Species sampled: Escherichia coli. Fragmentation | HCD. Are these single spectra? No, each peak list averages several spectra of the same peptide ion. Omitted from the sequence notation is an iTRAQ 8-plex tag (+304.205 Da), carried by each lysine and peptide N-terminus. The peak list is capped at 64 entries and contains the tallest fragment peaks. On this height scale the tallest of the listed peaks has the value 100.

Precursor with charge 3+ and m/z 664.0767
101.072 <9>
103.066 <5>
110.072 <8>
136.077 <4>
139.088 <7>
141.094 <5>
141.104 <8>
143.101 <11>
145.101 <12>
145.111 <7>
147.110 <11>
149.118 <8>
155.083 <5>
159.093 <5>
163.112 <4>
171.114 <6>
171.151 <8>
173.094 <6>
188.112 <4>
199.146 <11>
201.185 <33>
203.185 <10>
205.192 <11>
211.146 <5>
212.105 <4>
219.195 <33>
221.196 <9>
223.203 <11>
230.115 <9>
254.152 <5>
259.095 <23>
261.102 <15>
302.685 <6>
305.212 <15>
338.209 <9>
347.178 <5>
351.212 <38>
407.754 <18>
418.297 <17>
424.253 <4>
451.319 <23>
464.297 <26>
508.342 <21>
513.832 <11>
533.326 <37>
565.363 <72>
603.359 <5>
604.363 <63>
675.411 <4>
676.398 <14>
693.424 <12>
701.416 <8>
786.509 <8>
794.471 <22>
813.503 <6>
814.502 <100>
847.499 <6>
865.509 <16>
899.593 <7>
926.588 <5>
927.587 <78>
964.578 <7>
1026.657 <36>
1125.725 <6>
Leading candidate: LDAPLIVVATQGGK
Probability: 99%
Modified residues: only the fixed ones | Formula: C76[13C]14H156N22[15N]2O25 | Intensity explained: 64% | Bonds covered: 13 of 13 | Source protein: Pyruvate kinase I (pykF, P0AD61) | Residues: 369-382 | Species: Escherichia coli
Fragment ions: immonium Q 101.07 | int(AT-CO) 145.10 | int(AT-H2O) 155.08 | int(VA) 171.11 | int(VV-CO) 171.15 | int(AT) 173.09 | int(VV) 199.15 | int(PL) 211.15 | int(TQ-H2O) 212.11 | int(TQ) 230.12 | cleaved tag 305.21 | b1 418.30 | y6-H2O^2+ 424.25 | y1 451.32 | y2 508.34 | b2 533.33 | y3 565.36 | b3 604.36 | y4-H2O 675.41 | y4-NH3 676.40 | y4 693.42 | b4 701.42 | a5 786.51 | y5 794.47 | b5 814.50 | y6-H2O 847.50 | y6 865.51 | a6 899.59 | b6 927.59 | y7 964.58 | b7 1026.66 | b8 1125.73